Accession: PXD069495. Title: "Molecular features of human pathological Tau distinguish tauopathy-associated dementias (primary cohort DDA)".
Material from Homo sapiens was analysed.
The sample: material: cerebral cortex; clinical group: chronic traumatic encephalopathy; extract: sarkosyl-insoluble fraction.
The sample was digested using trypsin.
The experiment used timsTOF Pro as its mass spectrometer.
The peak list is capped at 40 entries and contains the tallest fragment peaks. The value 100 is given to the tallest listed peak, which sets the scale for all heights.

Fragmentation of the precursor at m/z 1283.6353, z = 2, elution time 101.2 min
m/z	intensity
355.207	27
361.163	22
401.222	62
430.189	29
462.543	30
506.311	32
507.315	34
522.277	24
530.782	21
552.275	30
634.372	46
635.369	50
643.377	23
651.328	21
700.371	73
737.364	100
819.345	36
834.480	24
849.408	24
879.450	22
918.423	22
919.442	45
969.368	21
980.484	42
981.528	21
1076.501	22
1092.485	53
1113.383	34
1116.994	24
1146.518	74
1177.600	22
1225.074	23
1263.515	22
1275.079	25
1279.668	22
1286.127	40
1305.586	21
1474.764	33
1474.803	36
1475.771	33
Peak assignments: 401.222: b3 | 506.311: y4 | 634.372: y5 | 700.371: b6 | 834.480: y7 | 918.423: b7 | 1092.485: b8 | 1177.600: y10 | 1474.803: y13
Possible sequences:
- C[+71.0371]LIAEVW[+31.9898]C[+71.0371]PVTDLDSIQFALR, 0.40
- something unlisted, 0.60